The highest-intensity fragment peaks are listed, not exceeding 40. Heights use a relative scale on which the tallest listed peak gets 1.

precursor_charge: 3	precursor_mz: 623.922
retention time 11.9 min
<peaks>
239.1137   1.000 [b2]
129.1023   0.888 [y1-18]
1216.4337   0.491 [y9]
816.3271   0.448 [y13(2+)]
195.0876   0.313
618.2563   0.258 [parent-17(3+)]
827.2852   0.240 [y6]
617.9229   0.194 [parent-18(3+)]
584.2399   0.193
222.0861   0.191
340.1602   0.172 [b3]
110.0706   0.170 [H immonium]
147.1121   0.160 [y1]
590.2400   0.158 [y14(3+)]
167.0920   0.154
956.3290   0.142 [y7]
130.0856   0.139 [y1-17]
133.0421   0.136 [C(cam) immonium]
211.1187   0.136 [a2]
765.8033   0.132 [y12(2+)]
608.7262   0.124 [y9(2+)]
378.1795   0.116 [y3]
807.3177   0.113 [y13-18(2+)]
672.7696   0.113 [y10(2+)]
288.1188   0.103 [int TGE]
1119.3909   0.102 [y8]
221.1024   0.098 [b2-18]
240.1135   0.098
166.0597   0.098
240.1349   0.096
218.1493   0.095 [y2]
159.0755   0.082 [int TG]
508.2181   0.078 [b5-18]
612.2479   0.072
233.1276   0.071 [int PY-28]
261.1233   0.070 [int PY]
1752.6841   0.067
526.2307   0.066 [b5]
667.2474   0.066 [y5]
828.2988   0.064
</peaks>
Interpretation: THTGEKPYEC(+57.02)C(+57.02)EC(+57.02)AK
Match probability: 99%
Theoretical neutral mass: 1868.7492 Da; Bond coverage: 12 of 14; Observed mass: 1868.744 Da

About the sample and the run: Conditions of this sample: run type: standard. Note that fragmentation was by HCD. Source: synthetic peptides.